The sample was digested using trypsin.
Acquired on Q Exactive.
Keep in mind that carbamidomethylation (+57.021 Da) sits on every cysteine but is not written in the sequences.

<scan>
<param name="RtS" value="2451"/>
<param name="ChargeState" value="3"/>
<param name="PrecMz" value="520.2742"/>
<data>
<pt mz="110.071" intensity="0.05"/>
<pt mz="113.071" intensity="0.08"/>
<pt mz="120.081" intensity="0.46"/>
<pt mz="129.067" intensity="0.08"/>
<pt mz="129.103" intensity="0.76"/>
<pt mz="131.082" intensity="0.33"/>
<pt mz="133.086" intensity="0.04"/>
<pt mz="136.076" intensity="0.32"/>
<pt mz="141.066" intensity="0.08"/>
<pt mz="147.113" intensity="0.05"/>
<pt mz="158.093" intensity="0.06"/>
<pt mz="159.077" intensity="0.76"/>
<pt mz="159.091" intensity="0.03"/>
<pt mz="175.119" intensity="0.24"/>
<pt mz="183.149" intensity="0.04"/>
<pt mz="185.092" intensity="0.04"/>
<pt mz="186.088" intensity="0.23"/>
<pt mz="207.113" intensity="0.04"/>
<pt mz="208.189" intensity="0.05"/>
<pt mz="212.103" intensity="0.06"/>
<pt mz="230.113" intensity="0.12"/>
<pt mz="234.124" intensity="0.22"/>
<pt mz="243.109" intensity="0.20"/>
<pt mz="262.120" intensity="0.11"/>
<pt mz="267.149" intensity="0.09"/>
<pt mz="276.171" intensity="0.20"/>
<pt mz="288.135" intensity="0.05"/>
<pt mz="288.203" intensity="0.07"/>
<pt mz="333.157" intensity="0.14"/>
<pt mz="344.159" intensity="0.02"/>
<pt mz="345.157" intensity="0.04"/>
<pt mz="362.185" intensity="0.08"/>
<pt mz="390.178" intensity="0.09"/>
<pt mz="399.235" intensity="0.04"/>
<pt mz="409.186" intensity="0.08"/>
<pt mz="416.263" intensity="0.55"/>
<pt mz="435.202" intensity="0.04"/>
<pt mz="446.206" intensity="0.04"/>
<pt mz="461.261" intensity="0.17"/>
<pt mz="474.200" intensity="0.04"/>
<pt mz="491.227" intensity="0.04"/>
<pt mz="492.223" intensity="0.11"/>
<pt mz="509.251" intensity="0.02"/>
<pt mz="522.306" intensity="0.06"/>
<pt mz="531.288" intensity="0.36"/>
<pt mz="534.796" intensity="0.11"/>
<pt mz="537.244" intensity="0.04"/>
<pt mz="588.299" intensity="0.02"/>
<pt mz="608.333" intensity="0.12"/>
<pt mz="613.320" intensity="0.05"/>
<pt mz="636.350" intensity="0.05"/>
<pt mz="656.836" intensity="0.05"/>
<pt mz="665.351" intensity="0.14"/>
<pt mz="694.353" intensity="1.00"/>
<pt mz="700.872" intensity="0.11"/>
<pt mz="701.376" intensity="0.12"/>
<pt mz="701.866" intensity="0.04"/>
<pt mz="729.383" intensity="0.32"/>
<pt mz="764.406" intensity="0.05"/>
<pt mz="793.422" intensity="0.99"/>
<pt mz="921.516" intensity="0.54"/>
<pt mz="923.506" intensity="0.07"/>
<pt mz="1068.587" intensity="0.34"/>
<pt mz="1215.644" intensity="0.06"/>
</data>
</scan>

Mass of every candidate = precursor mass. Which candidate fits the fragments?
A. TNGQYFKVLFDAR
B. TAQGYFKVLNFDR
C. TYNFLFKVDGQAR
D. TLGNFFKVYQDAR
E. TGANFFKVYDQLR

TGANFFKVYDQLR, labeled E. b and y ion matches: 2 for A, 2 for B, 2 for C, 2 for D and 19 for E.

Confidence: confident
Interpreted peaks: y5 694.353; y6 793.422; b2 159.077; y3 416.263; y7 921.516; immonium F 120.081; y4 531.288; y8 1068.587; a2 131.082; immonium Y 136.076; y12^2+ 729.383; y1 175.119; int. AN 186.088; int. NF-CO 234.124; int. GAN 243.109; int. FK 276.171; y7^2+ 461.261; y10^2+ 665.351; int. ANF 333.157; y11^2+ 13C 701.376; y9^2+ 608.333; b3 230.113; y8^2+ 534.796; int. NF 262.120; y11^2+ 700.872; int. GANF 390.178; b2-H2O 141.066; int. GA 129.067; int. NFF 409.186; y2 288.203; y1-NH3 158.093; int. FFKV 522.306; b3-H2O 212.103; y9 1215.644; y10-NH3^2+ 656.836; y3-NH3 399.235; b5 491.227; b5-NH3 474.200; b4 344.159